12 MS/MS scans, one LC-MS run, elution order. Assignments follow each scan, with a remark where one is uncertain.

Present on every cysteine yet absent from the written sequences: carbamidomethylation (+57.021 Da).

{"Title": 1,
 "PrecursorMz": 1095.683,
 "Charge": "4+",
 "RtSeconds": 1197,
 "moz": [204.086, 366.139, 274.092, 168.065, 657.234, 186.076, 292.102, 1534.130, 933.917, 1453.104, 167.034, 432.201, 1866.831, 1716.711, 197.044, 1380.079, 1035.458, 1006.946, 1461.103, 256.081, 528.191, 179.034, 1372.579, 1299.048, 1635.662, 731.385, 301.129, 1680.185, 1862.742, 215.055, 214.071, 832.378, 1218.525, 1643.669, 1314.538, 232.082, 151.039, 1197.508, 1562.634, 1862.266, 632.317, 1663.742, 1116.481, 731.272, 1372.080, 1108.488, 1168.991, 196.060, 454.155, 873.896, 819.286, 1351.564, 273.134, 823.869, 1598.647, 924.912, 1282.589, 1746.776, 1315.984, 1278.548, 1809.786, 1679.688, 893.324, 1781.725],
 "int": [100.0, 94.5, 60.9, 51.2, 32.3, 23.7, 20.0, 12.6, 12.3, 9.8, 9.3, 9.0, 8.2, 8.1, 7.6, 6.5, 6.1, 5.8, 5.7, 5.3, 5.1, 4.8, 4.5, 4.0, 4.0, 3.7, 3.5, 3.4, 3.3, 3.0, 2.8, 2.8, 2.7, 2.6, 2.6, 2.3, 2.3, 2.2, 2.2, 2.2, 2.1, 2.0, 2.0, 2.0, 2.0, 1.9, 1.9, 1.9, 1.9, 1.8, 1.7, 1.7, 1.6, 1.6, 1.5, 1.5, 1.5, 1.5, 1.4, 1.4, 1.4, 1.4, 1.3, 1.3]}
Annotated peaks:
* 432.201 = y3 +PCR
* 632.317 = y5 +TV
* 731.385 = y6 +V
* 301.129 = b2 +HY
* 1116.481 = b10-NH3
* 273.134 = a2
* 168.065 = oxonium HexNAc-2H2O
* 186.076 = oxonium HexNAc-H2O
* 204.086 = oxonium HexNAc
* 274.092 = oxonium NeuAc-H2O
* 292.102 = oxonium NeuAc
* 366.139 = oxonium HexHexNAc
* 528.191 = oxonium Hex2HexNAc
* 657.234 = oxonium HexHexNAcNeuAc
* 832.378 = Y0^2+
* 933.917 = Y1^2+
* 1006.946 = Y1+Fuc^2+
* 1035.458 = Y2^2+
* 1108.488 = Y2+Fuc^2+
* 1197.508 = Y4^2+
* 1278.548 = Y5^2+
* 1663.742 = Y0
* 1866.831 = Y1
Sequence: HYTN(HexNAc5Hex6Fuc1NeuAc2)SSQDVTVPCR
Conf.: very likely
Modifications: an N-glycan of composition HexNAc5Hex6Fuc1NeuAc2 on N4
Bond coverage: 4 of 13

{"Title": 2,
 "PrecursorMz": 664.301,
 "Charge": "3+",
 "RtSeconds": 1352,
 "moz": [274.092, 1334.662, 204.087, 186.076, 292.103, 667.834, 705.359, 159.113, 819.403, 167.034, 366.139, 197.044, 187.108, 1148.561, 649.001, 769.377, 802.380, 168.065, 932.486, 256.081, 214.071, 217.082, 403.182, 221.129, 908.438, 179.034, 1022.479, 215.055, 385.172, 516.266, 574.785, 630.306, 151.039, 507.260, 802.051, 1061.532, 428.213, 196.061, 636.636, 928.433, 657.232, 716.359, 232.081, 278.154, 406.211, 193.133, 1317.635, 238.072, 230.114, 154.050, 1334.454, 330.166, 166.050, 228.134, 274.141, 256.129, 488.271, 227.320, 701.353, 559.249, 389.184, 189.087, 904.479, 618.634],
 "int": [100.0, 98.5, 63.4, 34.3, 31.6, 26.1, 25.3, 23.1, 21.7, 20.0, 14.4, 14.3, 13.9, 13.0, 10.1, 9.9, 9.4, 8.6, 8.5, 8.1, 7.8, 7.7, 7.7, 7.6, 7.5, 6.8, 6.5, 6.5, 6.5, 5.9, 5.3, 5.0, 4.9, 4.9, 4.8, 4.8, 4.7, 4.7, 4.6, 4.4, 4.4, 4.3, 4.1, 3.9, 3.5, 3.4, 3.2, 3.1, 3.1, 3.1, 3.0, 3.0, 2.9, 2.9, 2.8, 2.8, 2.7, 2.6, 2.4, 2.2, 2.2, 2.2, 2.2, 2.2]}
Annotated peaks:
* 278.154 = y2 +MK
* 406.211 = y3 +Q
* 507.260 = y4 +T
* 705.359 = y6 +PT
* 819.403 = y7 +N
* 932.486 = y8 +I
* 1061.532 = y9 +E
* 1148.561 = y10 +S
* 574.785 = y10^2+
* 187.108 = b2 +SV
* 274.141 = b3 +S
* 403.182 = b4 +E
* 516.266 = b5 +I
* 630.306 = b6 +N
* 389.184 = y3-NH3
* 802.380 = y7-NH3
* 256.129 = b3-H2O
* 385.172 = b4-H2O
* 159.113 = a2
* 488.271 = a5
* 168.065 = oxonium HexNAc-2H2O
* 186.076 = oxonium HexNAc-H2O
* 204.087 = oxonium HexNAc
* 274.092 = oxonium NeuAc-H2O
* 292.103 = oxonium NeuAc
* 366.139 = oxonium HexHexNAc
* 657.232 = oxonium HexHexNAcNeuAc
* 667.834 = Y0^2+
* 769.377 = Y1^2+
* 1334.662 = Y0
* 189.087 = int(SE-CO)
* 217.082 = int(SE)
* 228.134 = int(IN)
* 230.114 = int(TQ)
* 330.166 = int(SEI)
* 428.213 = int(PTTQ)
Sequence: SVSEINPTTQMK with O-linked sugar of composition HexNAc1Hex1NeuAc1 (+656.228 Da) (unlocalised)
Conf.: very likely

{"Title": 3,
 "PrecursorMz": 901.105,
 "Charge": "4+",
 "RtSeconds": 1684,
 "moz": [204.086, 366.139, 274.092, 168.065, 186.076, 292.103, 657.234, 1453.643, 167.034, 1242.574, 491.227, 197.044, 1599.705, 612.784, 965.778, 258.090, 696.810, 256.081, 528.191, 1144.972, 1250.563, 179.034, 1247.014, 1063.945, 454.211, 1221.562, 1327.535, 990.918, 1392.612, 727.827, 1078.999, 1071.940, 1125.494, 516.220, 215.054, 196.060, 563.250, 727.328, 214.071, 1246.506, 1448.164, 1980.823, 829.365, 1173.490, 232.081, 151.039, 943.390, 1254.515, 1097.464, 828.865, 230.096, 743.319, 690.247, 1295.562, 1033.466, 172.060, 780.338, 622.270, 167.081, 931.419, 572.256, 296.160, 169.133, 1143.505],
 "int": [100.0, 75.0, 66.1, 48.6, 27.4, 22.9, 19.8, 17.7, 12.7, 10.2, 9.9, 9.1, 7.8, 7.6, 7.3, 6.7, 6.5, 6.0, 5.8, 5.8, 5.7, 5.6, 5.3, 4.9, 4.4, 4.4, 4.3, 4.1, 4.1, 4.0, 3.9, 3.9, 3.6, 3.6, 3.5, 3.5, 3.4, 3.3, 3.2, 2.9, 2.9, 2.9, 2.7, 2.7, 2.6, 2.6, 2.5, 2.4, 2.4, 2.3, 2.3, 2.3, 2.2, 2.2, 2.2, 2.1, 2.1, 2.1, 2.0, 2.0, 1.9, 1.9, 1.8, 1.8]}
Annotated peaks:
* 491.227 = y4
* 622.270 = y5 +M
* 780.338 = y7 +SA
* 454.211 = b4-NH3
* 743.319 = b7-NH3
* 168.065 = oxonium HexNAc-2H2O
* 186.076 = oxonium HexNAc-H2O
* 204.086 = oxonium HexNAc
* 274.092 = oxonium NeuAc-H2O
* 292.103 = oxonium NeuAc
* 366.139 = oxonium HexHexNAc
* 528.191 = oxonium Hex2HexNAc
* 657.234 = oxonium HexHexNAcNeuAc
* 727.328 = Y1^2+
* 828.865 = Y2^2+
* 990.918 = Y4^2+
* 1071.940 = Y5^2+
* 1250.563 = Y0
* 1453.643 = Y1
* 1599.705 = Y1+Fuc
* 1980.823 = Y4
* 727.827 = Y1^2+ 13C
* 829.365 = Y2^2+ 13C
Sequence: LGN(HexNAc4Hex5Fuc1NeuAc2)WSAMPSCK
Conf.: very likely
Modifications: an N-glycan of composition HexNAc4Hex5Fuc1NeuAc2 on N3
Bond coverage: 3 of 10

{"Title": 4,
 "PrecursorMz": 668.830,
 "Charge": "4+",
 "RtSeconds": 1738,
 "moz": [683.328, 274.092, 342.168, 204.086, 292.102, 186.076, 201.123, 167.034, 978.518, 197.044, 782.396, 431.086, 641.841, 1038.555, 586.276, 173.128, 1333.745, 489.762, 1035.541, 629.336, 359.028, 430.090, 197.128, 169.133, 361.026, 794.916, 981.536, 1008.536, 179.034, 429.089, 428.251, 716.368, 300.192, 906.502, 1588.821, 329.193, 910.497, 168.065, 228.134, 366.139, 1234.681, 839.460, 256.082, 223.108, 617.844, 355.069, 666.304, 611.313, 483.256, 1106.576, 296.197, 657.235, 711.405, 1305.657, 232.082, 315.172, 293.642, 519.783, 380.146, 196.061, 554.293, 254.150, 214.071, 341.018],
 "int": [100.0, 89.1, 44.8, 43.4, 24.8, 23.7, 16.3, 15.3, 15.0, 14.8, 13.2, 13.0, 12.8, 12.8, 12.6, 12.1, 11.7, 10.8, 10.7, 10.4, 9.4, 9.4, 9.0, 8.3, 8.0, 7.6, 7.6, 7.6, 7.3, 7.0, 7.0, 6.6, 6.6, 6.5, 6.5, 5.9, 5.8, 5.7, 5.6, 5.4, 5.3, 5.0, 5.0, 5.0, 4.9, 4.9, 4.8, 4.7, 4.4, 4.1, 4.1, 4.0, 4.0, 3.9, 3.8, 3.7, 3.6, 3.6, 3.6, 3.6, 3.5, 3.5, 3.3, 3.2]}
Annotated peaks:
* 329.193 = y3 +PGR
* 586.276 = y5 +PC
* 293.642 = y5^2+
* 683.328 = y6 +P
* 342.168 = y6^2+
* 782.396 = y7 +V
* 978.518 = y9 +PV
* 489.762 = y9^2+
* 1035.541 = y10 +G
* 1106.576 = y11 +A
* 1588.821 = y17
* 794.916 = y17^2+
* 201.123 = b2 +TV
* 300.192 = b3 +V
* 428.251 = b4 +Q
* 711.405 = b7 +PSV
* 839.460 = b9 +GA
* 910.497 = b10 +A
* 981.536 = b11 +A
* 1038.555 = b12 +G
* 1234.681 = b14 +PV
* 1333.745 = b15 +V
* 666.304 = y6-NH3
* 173.128 = a2
* 168.065 = oxonium HexNAc-2H2O
* 186.076 = oxonium HexNAc-H2O
* 204.086 = oxonium HexNAc
* 274.092 = oxonium NeuAc-H2O
* 292.102 = oxonium NeuAc
* 366.139 = oxonium HexHexNAc
* 657.235 = oxonium HexHexNAcNeuAc
* 1008.536 = Y0^2+
* 169.133 = int(PV-CO)
* 197.128 = int(PV)
* 228.134 = int(VQ)
* 254.150 = int(GPV)
* 296.197 = int(PVV)
* 483.256 = int(PSVGAA)
Sequence: TVVQPSVGAAAGPVVPPCPGR with O-linked sugar of composition HexNAc1Hex1NeuAc1 (+656.228 Da); the site is not settled
Conf.: very likely

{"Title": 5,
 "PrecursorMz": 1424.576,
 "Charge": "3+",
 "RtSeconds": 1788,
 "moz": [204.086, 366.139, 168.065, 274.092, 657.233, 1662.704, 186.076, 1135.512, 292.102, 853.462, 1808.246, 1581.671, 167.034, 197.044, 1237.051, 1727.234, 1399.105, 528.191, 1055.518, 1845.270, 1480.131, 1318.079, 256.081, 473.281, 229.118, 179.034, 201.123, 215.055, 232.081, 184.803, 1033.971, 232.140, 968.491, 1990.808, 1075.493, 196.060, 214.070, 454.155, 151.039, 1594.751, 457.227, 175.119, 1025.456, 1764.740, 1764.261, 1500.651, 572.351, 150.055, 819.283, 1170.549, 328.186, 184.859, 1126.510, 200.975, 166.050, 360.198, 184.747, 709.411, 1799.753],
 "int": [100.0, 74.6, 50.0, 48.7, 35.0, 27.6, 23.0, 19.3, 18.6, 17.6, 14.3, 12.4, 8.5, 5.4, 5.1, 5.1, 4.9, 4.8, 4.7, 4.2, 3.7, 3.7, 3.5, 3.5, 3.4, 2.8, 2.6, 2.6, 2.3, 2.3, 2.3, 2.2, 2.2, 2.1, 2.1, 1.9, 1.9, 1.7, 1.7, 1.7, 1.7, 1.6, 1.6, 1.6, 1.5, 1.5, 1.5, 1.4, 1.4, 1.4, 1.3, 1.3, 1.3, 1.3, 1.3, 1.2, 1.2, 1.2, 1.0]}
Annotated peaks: -
Sequence: not identified

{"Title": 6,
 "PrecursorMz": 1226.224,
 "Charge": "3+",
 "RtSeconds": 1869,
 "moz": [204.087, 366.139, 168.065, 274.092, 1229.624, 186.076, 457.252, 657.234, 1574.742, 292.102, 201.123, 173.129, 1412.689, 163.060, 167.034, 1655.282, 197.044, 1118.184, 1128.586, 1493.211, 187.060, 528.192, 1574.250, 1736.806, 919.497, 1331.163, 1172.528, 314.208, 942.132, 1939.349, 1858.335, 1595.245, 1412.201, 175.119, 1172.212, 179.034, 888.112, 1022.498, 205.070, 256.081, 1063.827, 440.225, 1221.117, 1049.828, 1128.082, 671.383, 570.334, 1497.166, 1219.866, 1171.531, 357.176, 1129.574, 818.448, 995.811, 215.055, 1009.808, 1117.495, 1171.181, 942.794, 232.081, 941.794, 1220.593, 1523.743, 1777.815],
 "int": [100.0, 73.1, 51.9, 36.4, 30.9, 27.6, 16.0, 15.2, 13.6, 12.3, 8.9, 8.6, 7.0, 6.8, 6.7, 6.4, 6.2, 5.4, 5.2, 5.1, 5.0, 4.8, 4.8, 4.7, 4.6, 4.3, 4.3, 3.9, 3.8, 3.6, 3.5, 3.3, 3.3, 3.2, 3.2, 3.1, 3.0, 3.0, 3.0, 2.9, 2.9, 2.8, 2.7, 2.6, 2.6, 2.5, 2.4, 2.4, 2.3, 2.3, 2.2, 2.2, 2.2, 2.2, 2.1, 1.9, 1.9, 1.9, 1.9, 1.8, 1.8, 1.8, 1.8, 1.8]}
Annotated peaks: -
Sequence: no confident match

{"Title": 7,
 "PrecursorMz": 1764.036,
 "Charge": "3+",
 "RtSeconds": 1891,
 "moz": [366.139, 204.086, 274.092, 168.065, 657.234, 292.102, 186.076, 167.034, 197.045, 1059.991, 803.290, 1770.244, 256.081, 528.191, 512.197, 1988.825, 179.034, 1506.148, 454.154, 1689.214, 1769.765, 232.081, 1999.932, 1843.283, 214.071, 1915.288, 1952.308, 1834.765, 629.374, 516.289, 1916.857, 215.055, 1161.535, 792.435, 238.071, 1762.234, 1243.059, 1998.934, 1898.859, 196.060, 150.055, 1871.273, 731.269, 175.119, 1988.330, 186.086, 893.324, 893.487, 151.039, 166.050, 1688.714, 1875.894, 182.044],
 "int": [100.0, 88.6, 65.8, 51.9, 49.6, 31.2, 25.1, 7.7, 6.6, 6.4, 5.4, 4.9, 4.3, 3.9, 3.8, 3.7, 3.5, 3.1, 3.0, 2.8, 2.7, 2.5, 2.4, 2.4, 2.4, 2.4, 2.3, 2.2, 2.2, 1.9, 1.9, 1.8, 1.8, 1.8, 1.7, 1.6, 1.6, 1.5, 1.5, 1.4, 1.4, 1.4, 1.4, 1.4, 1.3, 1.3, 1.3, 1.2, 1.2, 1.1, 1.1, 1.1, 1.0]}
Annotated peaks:
* 175.119 = y1 +R
* 516.289 = y4 +NVQ
* 629.374 = y5 +L
* 792.435 = y6 +Y
* 893.487 = y7 +T
* 168.065 = oxonium HexNAc-2H2O
* 186.076 = oxonium HexNAc-H2O
* 204.086 = oxonium HexNAc
* 274.092 = oxonium NeuAc-H2O
* 292.102 = oxonium NeuAc
* 366.139 = oxonium HexHexNAc
* 512.197 = oxonium HexHexNAcFuc
* 528.191 = oxonium Hex2HexNAc
* 657.234 = oxonium HexHexNAcNeuAc
* 1059.991 = Y1^2+
* 1161.535 = Y2^2+
Sequence: QDQCIYN(HexNAc6Hex7Fuc1NeuAc3)TTYLNVQR picked at isotope +2
Conf.: very likely
Modifications: an N-glycan of composition HexNAc6Hex7Fuc1NeuAc3 on N7
Bond coverage: 5 of 14

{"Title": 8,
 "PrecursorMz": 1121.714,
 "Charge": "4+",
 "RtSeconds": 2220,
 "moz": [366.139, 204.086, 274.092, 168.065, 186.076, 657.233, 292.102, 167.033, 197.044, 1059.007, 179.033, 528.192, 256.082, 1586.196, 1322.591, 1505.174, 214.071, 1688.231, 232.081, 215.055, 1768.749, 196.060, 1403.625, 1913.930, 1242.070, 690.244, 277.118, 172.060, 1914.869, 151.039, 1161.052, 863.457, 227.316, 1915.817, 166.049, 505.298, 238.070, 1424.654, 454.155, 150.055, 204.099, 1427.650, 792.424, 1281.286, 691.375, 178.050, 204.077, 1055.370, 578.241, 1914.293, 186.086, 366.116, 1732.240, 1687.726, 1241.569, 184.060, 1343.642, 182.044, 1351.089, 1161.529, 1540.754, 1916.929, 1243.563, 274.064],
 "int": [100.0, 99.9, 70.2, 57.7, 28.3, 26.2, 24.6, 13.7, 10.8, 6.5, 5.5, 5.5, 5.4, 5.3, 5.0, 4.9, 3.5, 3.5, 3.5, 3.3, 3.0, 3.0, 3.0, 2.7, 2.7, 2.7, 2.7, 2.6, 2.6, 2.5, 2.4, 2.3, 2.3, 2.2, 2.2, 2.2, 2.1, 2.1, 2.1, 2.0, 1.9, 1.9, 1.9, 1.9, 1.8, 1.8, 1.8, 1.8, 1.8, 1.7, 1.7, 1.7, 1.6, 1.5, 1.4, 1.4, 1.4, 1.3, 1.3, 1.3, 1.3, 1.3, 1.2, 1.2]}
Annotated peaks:
* 505.298 = y5
* 691.375 = y6 +W
* 792.424 = y7 +T
* 863.457 = y8 +A
* 277.118 = b2 +FE
* 578.241 = b5 +VDS
* 168.065 = oxonium HexNAc-2H2O
* 186.076 = oxonium HexNAc-H2O
* 204.086 = oxonium HexNAc
* 274.092 = oxonium NeuAc-H2O
* 292.102 = oxonium NeuAc
* 366.139 = oxonium HexHexNAc
* 528.192 = oxonium Hex2HexNAc
* 657.233 = oxonium HexHexNAcNeuAc
* 1059.007 = Y1^2+
* 1241.569 = Y3^2+
* 1322.591 = Y4^2+
* 1403.625 = Y5^2+
* 1913.930 = Y0
* 186.086 = int(NA)
* 1242.070 = Y3^2+ 13C
Sequence: FEVDSPVYN(HexNAc5Hex6NeuAc2)ATWSASLK
Conf.: very likely
Modifications: an N-glycan of composition HexNAc5Hex6NeuAc2 on N9
Bond coverage: 6 of 16

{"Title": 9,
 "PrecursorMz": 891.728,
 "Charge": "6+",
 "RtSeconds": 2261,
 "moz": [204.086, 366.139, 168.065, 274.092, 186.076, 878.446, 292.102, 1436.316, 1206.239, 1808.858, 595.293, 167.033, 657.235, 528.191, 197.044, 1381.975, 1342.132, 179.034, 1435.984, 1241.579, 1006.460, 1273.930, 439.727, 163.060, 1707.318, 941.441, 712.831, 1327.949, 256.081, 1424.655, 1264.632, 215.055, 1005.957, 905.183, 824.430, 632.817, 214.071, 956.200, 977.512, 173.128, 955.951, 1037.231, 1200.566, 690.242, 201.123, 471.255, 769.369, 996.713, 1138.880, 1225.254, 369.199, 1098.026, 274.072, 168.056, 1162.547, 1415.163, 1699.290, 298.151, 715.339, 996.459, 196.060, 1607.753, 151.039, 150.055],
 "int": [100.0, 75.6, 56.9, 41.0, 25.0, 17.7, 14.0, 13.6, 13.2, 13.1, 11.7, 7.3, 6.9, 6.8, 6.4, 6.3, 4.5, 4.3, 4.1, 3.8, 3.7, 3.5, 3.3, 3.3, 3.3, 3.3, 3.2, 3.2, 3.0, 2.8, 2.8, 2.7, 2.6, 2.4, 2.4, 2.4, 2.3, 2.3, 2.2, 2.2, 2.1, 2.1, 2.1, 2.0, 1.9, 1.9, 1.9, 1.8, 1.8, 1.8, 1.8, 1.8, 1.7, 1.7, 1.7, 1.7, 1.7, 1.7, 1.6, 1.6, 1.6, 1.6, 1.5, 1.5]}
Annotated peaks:
* 369.199 = y3 +HGR
* 595.293 = y5 +PE
* 298.151 = y5^2+
* 878.446 = y8 +PSV
* 439.727 = y8^2+
* 977.512 = y9 +V
* 1264.632 = y12 +GTE
* 632.817 = y12^2+
* 1424.655 = y13 +C
* 712.831 = y13^2+
* 769.369 = y14^2+ +L
* 941.441 = y17^2+ +SQE
* 1005.957 = y18^2+ +E
* 1098.026 = y20^2+ +AL
* 1162.547 = y21^2+ +E
* 1241.579 = y23^2+ +SA
* 1415.163 = y26^2+ +FTV
* 201.123 = b2 +SL
* 471.255 = b5 +GNV
* 715.339 = b7-NH3
* 173.128 = a2
* 168.065 = oxonium HexNAc-2H2O
* 186.076 = oxonium HexNAc-H2O
* 204.086 = oxonium HexNAc
* 366.139 = oxonium HexHexNAc
* 528.191 = oxonium Hex2HexNAc
* 1206.239 = Y1^3+
* 1273.930 = Y2^3+
* 1327.949 = Y3^3+
* 1381.975 = Y4^3+
* 1435.984 = Y5^3+
* 1707.318 = Y0^2+
* 1808.858 = Y1^2+
* 1006.460 = y18^2+ 13C
* 1436.316 = Y5^3+ 13C
Sequence: SLGNVNFTVSAEALESQELCGTEVPSVPEHGR plus an N-glycan near 1931 Da; its composition is open, taking the precursor as the M+1 isotope peak
Conf.: very likely

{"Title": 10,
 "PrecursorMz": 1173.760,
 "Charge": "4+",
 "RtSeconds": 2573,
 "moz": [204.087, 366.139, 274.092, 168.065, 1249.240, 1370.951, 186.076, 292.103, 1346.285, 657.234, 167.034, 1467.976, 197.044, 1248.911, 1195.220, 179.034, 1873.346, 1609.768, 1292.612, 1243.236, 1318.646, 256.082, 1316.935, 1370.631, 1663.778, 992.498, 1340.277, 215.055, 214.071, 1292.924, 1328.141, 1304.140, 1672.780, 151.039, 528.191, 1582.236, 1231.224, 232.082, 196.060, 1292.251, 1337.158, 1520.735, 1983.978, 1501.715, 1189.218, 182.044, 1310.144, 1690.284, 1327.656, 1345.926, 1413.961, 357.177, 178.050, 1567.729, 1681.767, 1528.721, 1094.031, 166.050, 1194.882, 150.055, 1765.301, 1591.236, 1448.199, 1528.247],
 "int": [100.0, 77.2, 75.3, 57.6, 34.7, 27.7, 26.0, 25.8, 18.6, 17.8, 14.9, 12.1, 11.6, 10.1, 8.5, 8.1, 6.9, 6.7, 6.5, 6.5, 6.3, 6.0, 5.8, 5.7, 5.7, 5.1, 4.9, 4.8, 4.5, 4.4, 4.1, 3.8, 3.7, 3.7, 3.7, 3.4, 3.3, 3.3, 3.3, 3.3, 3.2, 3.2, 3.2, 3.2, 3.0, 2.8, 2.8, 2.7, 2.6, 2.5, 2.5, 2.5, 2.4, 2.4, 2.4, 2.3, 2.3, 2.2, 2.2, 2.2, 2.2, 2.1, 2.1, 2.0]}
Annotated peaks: -
Sequence: unknown

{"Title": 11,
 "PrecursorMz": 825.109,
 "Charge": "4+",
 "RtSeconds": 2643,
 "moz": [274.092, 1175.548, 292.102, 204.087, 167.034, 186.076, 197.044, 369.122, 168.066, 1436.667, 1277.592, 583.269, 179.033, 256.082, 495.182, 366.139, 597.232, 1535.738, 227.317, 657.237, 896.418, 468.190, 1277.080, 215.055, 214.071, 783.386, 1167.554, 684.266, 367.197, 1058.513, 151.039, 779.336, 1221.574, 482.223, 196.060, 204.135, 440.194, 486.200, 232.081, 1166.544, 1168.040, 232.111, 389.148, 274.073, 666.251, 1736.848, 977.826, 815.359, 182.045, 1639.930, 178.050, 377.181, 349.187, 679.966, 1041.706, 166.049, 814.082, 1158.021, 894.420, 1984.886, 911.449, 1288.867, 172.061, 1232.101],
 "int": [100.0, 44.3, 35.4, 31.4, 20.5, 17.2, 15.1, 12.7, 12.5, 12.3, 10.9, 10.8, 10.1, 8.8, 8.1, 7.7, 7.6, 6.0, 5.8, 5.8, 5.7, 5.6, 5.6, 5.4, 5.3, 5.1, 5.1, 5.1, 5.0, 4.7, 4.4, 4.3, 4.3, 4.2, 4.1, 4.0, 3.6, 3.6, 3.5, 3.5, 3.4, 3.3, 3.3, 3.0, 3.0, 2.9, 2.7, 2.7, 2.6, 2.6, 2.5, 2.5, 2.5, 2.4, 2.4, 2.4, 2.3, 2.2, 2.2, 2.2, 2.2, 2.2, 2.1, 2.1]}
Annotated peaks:
* 204.135 = y2 +GK
* 367.197 = y3 +Y
* 482.223 = y4 +D
* 583.269 = y5 +T
* 783.386 = y7 +TV
* 911.449 = y8 +Q
* 1058.513 = y9 +F
* 1221.574 = y10 +Y
* 1436.667 = y12 +SQ
* 1535.738 = y13 +V
* 486.200 = b4
* 815.359 = b7 +ESL
* 349.187 = y3-H2O
* 894.420 = y8-NH3
* 369.122 = b3-H2O
* 468.190 = b4-H2O
* 597.232 = b5-H2O
* 684.266 = b6-H2O
* 896.418 = b8-H2O
* 168.066 = oxonium HexNAc-2H2O
* 186.076 = oxonium HexNAc-H2O
* 204.087 = oxonium HexNAc
* 274.092 = oxonium NeuAc-H2O
* 292.102 = oxonium NeuAc
* 366.139 = oxonium HexHexNAc
* 657.237 = oxonium HexHexNAcNeuAc
* 1175.548 = Y0^2+
* 1277.080 = Y1^2+
* 377.181 = int(FQT)
* 389.148 = int(CVE)
* 1277.592 = Y1^2+ 13C
Sequence: EPCVESLVSQYFQTVTDYGK with O-linked sugar of composition HexNAc1Hex1NeuAc2 (+947.323 Da); the site is not settled
Conf.: very likely

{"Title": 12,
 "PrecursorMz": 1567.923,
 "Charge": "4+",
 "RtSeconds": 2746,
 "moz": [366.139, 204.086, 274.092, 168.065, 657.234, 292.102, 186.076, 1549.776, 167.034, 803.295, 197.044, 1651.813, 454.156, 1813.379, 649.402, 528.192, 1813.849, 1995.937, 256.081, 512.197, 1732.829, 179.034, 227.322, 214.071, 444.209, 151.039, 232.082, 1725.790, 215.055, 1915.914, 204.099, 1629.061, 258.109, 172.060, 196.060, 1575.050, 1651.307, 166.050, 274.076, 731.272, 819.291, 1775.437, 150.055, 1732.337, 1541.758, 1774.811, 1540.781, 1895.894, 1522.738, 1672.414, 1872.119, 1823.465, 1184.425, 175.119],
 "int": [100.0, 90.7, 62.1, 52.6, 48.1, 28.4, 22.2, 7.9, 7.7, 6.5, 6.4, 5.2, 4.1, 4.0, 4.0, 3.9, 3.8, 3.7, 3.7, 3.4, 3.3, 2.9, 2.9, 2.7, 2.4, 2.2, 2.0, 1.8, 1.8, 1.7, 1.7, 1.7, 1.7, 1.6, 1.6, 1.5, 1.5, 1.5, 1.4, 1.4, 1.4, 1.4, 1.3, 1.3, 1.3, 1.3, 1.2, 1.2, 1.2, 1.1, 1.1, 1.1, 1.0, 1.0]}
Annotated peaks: -
Sequence: none found

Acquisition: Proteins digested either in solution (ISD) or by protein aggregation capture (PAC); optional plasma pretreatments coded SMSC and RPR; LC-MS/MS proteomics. Recorded for this sample: material: plasma. Proteolytic enzyme: trypsin. Acquired with HCD fragmentation.